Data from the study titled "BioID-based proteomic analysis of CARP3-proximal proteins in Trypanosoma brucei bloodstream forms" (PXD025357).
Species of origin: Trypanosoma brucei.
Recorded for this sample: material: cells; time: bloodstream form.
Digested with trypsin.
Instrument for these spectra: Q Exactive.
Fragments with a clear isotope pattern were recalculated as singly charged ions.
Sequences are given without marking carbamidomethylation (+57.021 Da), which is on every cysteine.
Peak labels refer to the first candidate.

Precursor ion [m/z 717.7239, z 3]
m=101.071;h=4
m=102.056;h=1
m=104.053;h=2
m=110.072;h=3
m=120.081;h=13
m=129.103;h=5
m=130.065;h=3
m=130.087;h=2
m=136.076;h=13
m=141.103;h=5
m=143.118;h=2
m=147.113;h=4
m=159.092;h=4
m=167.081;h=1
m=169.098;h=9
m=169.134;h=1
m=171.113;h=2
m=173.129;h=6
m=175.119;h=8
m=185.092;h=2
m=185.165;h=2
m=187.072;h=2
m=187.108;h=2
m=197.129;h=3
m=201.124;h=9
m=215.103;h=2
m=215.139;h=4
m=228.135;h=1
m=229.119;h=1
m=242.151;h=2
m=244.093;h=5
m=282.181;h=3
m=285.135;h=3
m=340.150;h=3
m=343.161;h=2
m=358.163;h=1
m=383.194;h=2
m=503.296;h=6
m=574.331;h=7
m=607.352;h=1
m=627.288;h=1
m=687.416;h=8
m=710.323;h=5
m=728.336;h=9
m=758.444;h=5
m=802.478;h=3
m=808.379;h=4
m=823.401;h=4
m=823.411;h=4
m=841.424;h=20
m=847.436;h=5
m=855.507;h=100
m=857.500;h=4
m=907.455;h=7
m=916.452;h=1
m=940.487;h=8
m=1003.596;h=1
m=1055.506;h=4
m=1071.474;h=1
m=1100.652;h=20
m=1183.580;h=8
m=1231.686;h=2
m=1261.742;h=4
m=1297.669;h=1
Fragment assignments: 101.071 immonium Q, 110.072 immonium H, 120.081 immonium F, 141.103 internal PA-CO, 169.098 internal PA, 173.129 internal SL-CO, 175.119 y_1, 187.108 internal VD-CO, 197.129 internal TL-H2O, 201.124 internal SL, 215.103 internal VD, 215.139 internal TL, 228.135 internal LN, 242.151 internal QI, 244.093 internal DQ, 282.181 internal IPA, 285.135 b_2, 343.161 internal LND, 503.296 y_4, 574.331 y_5, 627.288 b_5, 687.416 y_6, 710.323 b_6-H2O, 728.336 b_6, 823.411 b_7-H2O, 841.424 b_7, 855.507 y_8, 940.487 b_8, 1183.580 b_10
Sequence: HFLNDTLVDQIPALASLQR (confident)
Calculated mass: 2150.1484 Da | Explained intensity: 68% | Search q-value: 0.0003 | Protein's organism: Trypanosoma brucei | Measured neutral mass: 2150.150 Da | Order taken from the database: H1-F2, L3-D5, D9-Q10, P12-A13, S16-Q18